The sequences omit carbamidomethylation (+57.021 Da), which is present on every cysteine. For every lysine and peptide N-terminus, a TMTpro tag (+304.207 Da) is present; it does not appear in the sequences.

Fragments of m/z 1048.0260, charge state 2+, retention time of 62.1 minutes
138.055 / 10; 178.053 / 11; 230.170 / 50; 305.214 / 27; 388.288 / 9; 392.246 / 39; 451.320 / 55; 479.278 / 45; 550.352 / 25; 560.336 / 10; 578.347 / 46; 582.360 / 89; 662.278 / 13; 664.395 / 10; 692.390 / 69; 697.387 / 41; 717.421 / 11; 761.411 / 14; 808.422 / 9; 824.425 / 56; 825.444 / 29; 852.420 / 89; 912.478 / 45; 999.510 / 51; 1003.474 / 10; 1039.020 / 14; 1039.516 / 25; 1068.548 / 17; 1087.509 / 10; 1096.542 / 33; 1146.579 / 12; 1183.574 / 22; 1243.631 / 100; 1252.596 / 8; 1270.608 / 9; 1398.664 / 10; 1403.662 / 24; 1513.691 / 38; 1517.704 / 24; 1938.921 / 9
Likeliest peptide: SSVNCPFSSQDMK - firm
Modified residues: only the fixed ones
Share of listed intensity explained: 89%
Cleavages seen: 12 of 12
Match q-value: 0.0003
Protein match: ATP-dependent RNA helicase A (Dhx9, O70133)
Order not fixed by the main ion series: none
Assigned peaks: 305.214 (cleaved tag) | 392.246 (b_1) | 451.320 (y_1) | 479.278 (b_2) | 550.352 (a_3) | 560.336 (b_3-H2O) | 578.347 (b_3) | 582.360 (y_2) | 662.278 (int PFSSQD) | 664.395 (a_4) | 692.390 (b_4) | 697.387 (y_3) | 808.422 (y_4-NH3) | 824.425 (a_5) | 825.444 (y_4) | 852.420 (b_5) | 912.478 (y_5) | 999.510 (y_6) | 1039.020 (p-H2O 2+) | 1039.516 (p-NH3 2+) | 1068.548 (a_7) | 1096.542 (b_7) | 1146.579 (y_7) | 1183.574 (b_8) | 1243.631 (y_8) | 1252.596 (b_9-H2O) | 1270.608 (b_9) | 1398.664 (b_10) | 1403.662 (y_9) | 1513.691 (b_11) | 1517.704 (y_10)

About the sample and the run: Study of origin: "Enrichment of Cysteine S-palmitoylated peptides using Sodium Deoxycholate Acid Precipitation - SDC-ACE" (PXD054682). Organisms in this study: Acyrthosiphon pisum and Mus musculus. Sample details: material: tissue membrane protein fraction (pooled TMT mix of six tissues); tmt channels: kidney, heart, brain, liver, brown adipose tissue, white adipose tissue (2 replicates each), tissue mixture; extract: SDC-ACE enriched de-palmitoylated peptides; method: TMTpro labelling, high pH RP fractionation, Orbitrap Exploris 480, HCD; fraction: high pH fraction 05. The protease here was trypsin. Fragmentation = HCD.